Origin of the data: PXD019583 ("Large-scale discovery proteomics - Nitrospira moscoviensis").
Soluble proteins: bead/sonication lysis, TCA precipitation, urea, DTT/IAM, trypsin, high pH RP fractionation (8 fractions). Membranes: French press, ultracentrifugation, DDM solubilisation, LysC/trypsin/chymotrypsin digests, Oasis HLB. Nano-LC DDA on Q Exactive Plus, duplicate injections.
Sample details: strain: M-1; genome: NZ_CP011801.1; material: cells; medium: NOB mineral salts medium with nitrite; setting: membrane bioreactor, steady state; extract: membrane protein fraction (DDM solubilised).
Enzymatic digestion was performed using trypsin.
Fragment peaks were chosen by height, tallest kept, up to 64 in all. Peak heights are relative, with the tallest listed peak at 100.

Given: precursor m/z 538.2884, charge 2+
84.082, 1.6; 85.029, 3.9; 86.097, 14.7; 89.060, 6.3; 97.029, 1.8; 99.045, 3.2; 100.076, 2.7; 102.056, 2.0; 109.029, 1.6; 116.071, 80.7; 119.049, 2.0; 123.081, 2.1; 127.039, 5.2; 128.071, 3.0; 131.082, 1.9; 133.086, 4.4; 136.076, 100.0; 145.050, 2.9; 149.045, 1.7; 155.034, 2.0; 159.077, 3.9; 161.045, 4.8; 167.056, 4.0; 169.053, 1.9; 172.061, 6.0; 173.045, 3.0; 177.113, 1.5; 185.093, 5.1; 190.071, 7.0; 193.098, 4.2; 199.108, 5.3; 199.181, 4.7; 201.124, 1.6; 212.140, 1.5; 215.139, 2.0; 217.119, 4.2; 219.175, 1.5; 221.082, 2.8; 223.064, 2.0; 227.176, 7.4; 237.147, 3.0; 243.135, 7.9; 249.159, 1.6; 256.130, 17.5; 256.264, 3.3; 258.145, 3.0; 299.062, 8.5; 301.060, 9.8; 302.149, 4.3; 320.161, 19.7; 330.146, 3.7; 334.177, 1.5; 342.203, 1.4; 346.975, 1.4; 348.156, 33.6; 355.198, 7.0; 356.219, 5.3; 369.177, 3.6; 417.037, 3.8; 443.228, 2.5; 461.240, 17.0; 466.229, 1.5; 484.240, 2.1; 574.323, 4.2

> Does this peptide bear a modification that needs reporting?
Yep: formylation on the N-terminus.

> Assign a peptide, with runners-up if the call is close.
[Formyl]-VGYLLEVGTP, probability 90%

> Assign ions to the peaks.
86.097 immonium L/I, 100.076 a1, 102.056 immonium E, 116.071 y1, 128.071 b1, 131.082 internal GT-CO, 136.076 immonium Y, 159.077 internal GT, 185.093 b2, 199.108 y2-H2O, 199.181 internal LL-CO, 215.139 internal LE-CO, 217.119 y2, 227.176 internal LL, 243.135 internal LE, 256.130 y3-H2O, 258.145 internal VGT, 320.161 a3, 330.146 b3-H2O, 334.177 internal GYL, 342.203 internal LEV, 348.156 b3, 355.198 y4-H2O, 356.219 internal LLE, 443.228 b4-H2O, 461.240 b4, 484.240 y5-H2O, 574.323 b5

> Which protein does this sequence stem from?
50S ribosomal protein L30 (rpmD, A0A0K2GAL7), residues 63 to 72.

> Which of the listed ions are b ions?
b1, b2, b3, b4 and b5.